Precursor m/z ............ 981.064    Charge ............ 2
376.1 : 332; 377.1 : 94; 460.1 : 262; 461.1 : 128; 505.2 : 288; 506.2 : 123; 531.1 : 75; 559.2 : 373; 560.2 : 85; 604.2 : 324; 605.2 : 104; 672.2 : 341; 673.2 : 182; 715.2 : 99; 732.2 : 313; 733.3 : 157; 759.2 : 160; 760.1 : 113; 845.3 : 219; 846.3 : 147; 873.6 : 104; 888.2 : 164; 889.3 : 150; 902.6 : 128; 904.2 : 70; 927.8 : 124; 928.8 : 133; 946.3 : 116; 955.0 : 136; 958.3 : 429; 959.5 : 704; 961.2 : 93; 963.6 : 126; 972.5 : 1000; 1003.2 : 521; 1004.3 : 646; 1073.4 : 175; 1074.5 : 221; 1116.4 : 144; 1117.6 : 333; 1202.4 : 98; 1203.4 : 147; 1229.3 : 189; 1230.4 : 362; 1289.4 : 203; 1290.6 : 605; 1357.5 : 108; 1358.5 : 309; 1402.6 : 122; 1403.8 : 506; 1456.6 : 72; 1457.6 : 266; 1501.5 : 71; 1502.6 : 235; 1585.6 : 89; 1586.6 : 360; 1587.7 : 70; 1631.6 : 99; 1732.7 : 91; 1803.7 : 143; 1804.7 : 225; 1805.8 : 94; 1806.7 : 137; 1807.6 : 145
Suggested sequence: [TMT6plex]-TEVLSEDLLQVEK[TMT6plex]
Chance of being right: 99%
Mods: a TMT 6/10/11-plex tag on the N-terminus and a TMT 6/10/11-plex tag on K13
Formula: C81[13C]8H151N17[15N]2O29
Theoretical neutral mass: 1960.1134 Da
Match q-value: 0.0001
Source protein: Rho GTPase-activating protein 44 (Arhgap44, Q5SSM3)
Measured neutral mass: 1960.113 Da
Residues the ladder does not order: T1-E2
Peak assignments: 1003.2 b7 | 958.3 y6 | 559.2 b3 | 672.2 b4 | 376.1 y1 | 604.2 y3 | 732.2 y4 | 505.2 y2 | 460.1 b2 | 845.3 y5 | 1289.4 y9 | 1229.3 b9 | 673.2 b4 M+1 | 1073.4 y7 | 888.2 b6 | 759.2 b5 | 733.3 y4 M+1 | 846.3 y5 M+1 | 1116.4 b8 | 506.2 y2 M+1 | 1402.6 y10 | 1357.5 b10 | 605.2 y3 M+1 | 715.2 y4-NH3 | 1202.4 y8 | 377.1 y1 M+1 | 1585.6 b12 | 560.2 b3 M+1 | 531.1 a3 | 1456.6 b11 | 1501.5 y11

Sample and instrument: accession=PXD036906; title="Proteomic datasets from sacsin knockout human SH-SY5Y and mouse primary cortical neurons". Sample source (organism): Mus musculus. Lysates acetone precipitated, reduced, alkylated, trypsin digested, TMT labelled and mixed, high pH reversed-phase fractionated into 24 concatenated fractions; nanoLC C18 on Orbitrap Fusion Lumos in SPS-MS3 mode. Proteins were proteolysed with trypsin. Fragmentation was done with CID. Fragment m/z values are accurate only to about 0.5.